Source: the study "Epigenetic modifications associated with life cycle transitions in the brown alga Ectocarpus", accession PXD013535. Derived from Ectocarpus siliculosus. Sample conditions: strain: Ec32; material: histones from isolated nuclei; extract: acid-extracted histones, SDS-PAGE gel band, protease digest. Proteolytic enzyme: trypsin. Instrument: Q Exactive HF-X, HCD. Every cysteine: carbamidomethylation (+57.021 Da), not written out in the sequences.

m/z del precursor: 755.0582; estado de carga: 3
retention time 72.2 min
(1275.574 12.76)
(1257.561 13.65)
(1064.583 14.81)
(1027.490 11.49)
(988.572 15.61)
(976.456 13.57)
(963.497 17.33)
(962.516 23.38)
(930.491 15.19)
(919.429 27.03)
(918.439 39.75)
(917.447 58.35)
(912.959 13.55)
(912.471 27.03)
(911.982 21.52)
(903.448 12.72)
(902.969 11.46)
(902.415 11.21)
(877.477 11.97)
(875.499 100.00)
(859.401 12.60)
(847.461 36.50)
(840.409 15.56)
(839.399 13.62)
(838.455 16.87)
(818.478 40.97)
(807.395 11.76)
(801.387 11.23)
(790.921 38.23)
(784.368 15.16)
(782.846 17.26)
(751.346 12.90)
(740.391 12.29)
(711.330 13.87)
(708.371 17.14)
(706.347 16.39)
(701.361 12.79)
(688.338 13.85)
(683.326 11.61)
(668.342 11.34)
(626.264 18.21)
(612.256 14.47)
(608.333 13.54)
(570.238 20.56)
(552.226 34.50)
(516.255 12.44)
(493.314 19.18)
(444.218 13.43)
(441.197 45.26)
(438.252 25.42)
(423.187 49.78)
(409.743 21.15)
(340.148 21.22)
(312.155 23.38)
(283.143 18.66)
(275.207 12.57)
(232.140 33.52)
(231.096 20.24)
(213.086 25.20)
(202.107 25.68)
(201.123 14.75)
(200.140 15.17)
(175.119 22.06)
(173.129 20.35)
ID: [-17.0265]-QEVTEITKDM[+15.9949]TLGPLDAFKK (99%)
PTMs: cyclisation to pyroglutamate on the N-terminus and oxidation on M10
Calculated monoisotopic mass: 2262.1454 Da
Share of listed intensity explained: 57%
Backbone bonds with an ion: 13 of 19
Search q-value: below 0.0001
Protein match: Uncharacterized protein (Esi_0245_0008, D7FT52)
Protein positions: 193-212
Organism: Ectocarpus siliculosus
Neutral mass: 2262.153 Da
Identified fragments: 275.21 y2 +KK | 493.31 y4 +AF | 608.33 y5 +D | 818.48 y7 +PL | 409.74 y7++ | 875.50 y8 +G | 438.25 y8++ | 988.57 y9 +L | 740.39 y13++ | 790.92 y14++ +T | 847.46 y15++ +I | 911.98 y16++ +E | 962.52 y17++ +T | 340.15 b3 +[-17.0265]-QEV | 441.20 b4 +T | 570.24 b5 +E | 683.33 b6 +I | 784.37 b7 +T | 912.47 b8 +K | 1027.49 b9 +D | 1275.57 b11 +M[+15.9949]T | 838.46 y15-H2O++ | 902.97 y16-H2O++ | 423.19 b4-H2O | 552.23 b5-H2O | 1257.56 b11-H2O | 213.09 a2 | 312.16 a3 | 173.13 int(VT-CO) | 201.12 int(VT) | 231.10 int(TE)